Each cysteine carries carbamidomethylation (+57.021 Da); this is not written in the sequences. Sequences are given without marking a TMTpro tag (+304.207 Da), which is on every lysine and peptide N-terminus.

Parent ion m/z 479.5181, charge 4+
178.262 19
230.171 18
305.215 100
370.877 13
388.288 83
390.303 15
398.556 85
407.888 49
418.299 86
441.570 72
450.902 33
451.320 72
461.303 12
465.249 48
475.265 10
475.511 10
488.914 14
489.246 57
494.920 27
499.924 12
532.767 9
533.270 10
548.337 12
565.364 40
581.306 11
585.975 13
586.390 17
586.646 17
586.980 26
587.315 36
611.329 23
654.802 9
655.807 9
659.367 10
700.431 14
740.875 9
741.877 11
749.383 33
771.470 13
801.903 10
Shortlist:
  LPANALLGEENK plus a calcium ion in place of two protons (+37.947 Da), site not determined 0.90
Protein: Long-chain specific acyl-CoA dehydrogenase, mitochondrial (Acadl, P51174)
Protein positions: 268-279
Peak assignments:
mz,ion
451.320,y1
565.364,y2
749.383,y11(2+)
418.299,b1
586.390,b3
700.431,b4
771.470,b5
548.337,y2-NH3
740.875,y11-NH3(2+)
390.303,a1
475.265,precursor-NH3(4+)
305.215,whole tag

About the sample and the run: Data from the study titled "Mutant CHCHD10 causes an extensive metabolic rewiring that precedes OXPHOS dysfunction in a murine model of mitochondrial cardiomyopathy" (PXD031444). Species of origin: Mus musculus. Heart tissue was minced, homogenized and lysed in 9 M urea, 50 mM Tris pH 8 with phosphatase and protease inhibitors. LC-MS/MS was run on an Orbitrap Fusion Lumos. The proteins had been digested by trypsin. The fragmentation method was HCD, and the measurements were made on Orbitrap Fusion Lumos.